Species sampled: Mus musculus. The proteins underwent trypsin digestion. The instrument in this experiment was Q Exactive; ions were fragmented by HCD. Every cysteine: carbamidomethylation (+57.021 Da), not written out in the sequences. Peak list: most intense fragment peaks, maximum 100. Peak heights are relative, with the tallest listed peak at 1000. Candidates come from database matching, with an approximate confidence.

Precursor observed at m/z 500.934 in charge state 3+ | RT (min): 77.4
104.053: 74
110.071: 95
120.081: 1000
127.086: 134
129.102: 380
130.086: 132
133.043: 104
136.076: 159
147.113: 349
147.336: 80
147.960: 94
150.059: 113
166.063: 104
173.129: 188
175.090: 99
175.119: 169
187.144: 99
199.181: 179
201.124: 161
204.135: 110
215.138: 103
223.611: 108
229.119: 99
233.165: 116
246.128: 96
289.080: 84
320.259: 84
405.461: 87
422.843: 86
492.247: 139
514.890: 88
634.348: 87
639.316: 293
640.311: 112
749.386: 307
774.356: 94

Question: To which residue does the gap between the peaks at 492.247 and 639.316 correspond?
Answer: Gap of 147.069 observed, consistent with residue mass 147.068 for phenylalanine (F).

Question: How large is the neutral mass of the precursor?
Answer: Computed: 1499.780 Da. Method: (m/z − 1.00728) × 3.

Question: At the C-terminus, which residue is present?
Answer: Lysine, symbol K.

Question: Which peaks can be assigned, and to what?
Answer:
120.081: imm. F
129.102: y1-H2O
147.113: y1
749.386: y6
639.316: b5
201.124: int. ID-CO
492.247: b4
130.086: y1-NH3
133.043: imm. C(cam)
229.119: int. ID
187.144: y3^2+

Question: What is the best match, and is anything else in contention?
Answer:
#1 KFTDFIDTCLIK (prob. 0.99)

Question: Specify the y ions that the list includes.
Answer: y1, y3 and y6.

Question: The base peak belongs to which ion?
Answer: m/z 120.081 corresponds to imm. F, i.e. the immonium ion of phenylalanine.